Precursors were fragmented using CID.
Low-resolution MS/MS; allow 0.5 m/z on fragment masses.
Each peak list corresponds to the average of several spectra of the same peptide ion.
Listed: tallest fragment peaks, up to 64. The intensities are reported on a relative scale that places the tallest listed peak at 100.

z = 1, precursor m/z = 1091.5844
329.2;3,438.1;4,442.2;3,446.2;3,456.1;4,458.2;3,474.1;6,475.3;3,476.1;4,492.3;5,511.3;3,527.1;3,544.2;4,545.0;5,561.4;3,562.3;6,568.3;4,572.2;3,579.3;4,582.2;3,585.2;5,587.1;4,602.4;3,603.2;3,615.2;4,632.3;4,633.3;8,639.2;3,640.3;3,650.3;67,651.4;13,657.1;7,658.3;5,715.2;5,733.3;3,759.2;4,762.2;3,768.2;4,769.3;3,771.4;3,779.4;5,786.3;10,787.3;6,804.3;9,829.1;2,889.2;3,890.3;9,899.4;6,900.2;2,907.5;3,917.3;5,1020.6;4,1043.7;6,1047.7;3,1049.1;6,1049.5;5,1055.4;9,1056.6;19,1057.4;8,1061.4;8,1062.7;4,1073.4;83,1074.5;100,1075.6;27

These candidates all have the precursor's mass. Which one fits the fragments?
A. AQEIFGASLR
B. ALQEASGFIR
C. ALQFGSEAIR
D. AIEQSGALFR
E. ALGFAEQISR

Candidate B, ALQEASGFIR. Counting the matched b and y ions gives 7 for A, 10 for B, 7 for C, 6 for D and 4 for E.

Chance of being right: 99%
Fragment matches: [(650.3, "y6"), (804.3, "b8"), (890.3, "y8-NH3"), (786.3, "b8-H2O"), (1073.4, "prec-H2O"), (1074.5, "prec-NH3"), (651.4, "y6 13C"), (787.3, "b8-H2O 13C")]